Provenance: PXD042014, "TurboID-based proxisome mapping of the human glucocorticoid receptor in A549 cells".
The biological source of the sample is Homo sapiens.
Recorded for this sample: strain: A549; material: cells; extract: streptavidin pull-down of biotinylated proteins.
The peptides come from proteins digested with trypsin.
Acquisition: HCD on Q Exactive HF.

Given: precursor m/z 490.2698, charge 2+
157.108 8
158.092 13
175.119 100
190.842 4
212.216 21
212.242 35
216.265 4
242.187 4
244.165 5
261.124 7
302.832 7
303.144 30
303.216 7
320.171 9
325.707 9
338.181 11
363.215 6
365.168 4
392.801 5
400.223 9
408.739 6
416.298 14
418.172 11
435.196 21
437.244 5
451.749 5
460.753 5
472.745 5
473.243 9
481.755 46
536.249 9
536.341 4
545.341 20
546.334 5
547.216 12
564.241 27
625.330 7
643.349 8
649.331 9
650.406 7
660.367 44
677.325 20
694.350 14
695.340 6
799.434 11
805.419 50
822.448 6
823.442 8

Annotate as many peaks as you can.
y1: 175.119
b6: 805.419
parent-NH3++: 481.755
y5: 660.367
b2-NH3: 303.144
b4: 564.241
b3: 435.196
b5: 677.325
y4: 545.341
y3: 416.298
y1-NH3: 158.092
b4-NH3: 547.216
b3-NH3: 418.172
a4: 536.249
y6-NH3++: 400.223
b2: 320.171
a5: 649.331
y1-H2O: 157.108
y2: 303.216
y6++: 408.739
internal LK: 242.187

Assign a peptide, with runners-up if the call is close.
YRDELKR
Confidence in the match: 0.99
Next best: none close

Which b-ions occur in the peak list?
b2, b3, b4, b5 and b6.

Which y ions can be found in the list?
y1, y2, y3, y4, y5 and y6.

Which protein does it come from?
DNA replication licensing factor MCM5 (MCM5, P33992), residues 55 to 61.

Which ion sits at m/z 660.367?
At m/z 660.367 the ion is y5, which denotes the last 5 residues (DELKR), charge 1+.